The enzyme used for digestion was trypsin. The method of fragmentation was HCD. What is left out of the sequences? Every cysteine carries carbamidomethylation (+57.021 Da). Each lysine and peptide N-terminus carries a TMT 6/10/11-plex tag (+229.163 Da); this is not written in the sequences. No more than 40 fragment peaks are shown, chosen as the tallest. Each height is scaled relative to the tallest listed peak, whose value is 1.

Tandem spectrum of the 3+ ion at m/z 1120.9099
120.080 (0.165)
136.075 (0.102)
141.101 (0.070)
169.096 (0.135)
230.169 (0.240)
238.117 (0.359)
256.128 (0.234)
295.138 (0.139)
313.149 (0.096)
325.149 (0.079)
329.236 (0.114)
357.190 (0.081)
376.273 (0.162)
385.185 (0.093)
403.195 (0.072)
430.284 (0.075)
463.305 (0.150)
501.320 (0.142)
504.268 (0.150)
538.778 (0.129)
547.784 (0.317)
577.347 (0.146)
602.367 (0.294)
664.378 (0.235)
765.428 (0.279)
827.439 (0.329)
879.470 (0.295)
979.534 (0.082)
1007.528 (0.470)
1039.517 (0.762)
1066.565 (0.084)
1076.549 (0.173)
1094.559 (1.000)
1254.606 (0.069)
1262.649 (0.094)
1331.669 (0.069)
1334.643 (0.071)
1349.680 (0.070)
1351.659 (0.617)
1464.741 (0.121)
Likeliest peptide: VTATYNQSPASFLSSILPSQPDYSNSK
Reliability: 0.99
Other candidates: nothing close
PTMs: only the fixed ones; Chemical formula: C144[13C]8H236N34[15N]2O49; Theoretical neutral mass: 3359.7291 Da; Mass error: -6.3 ppm; Intensity explained: 90%; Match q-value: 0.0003; Observed mass: 3359.708 Da; Order not fixed by the main ion series: P9-A10, F12-I16, S19-Q20, P21-D22
Peak labels:
- 1094.56: b8
- 1039.52: y7
- 1351.66: y10
- 1007.53: b7
- 238.12: int. SPA-H2O
- 827.44: y5
- 879.47: b6
- 602.37: b4
- 765.43: b5
- 230.17: intact tag
- 664.38: y4
- 256.13: int. SPA
- 1076.55: b8-H2O
- 120.08: immonium F
- 376.27: y1
- 463.31: y2
- 577.35: y3
- 501.32: b3
- 295.14: int. QSP-H2O
- 169.10: int. PA
- 1464.74: y11
- 329.24: b1
- 136.08: immonium Y
- 313.15: int. QSP
- 1262.65: b10
- 1066.57: a8
- 979.53: a7
- 430.28: b2
- 403.20: int. PASF
- 1334.64: y10-NH3
- 141.10: int. PA-CO
- 1349.68: b11
- 1254.61: y9
- 1331.67: b11-H2O